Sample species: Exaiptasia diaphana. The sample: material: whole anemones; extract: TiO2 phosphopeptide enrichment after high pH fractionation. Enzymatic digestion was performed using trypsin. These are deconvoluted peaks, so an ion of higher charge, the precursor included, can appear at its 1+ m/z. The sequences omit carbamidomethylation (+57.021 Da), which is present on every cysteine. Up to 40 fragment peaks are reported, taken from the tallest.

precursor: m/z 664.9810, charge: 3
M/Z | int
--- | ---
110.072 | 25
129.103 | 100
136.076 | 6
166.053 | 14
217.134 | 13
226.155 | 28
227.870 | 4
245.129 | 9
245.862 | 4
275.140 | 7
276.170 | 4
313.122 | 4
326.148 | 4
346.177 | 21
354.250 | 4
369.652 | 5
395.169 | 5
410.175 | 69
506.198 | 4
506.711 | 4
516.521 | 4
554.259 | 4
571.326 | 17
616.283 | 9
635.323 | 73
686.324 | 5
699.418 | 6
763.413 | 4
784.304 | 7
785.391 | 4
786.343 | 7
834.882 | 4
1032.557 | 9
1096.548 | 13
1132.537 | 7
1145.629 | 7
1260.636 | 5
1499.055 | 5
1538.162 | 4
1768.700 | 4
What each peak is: 110.07 -> imm(H), 136.08 -> imm(Y), 166.05 -> y1, 217.13 -> internal-PF-CO, 226.16 -> internal-KP, 245.13 -> internal-PF, 275.14 -> b2-NH3, 276.17 -> internal-FK, 313.12 -> y2, 326.15 -> internal-TSH, 346.18 -> y3-CH4SO, 354.25 -> internal-KPK, 410.18 -> y3, 506.71 -> b8++, 571.33 -> y5-CH4SO, 635.32 -> y5, 686.32 -> b6-H3PO4, 699.42 -> y6-CH4SO, 763.41 -> y6, 784.30 -> b6, 1032.56 -> y9-CH4SO, 1096.55 -> y9, 1132.54 -> b10-H3PO4, 1145.63 -> y10-CH4SO, 1260.64 -> b11-H3PO4
Match: KYS(ph)TSHLDAFKPKPFM(ox) [0.40]; else KYSTS(ph)HLDAFKPKPFM(ox) [0.35]; else KYST(ph)SHLDAFKPKPFM(ox) [0.20]
Protein match: Uncharacterized protein (A0A913XAP5)
Position in protein: 870-885
Organism: Exaiptasia diaphana
Precursor neutral mass: 1991.921 Da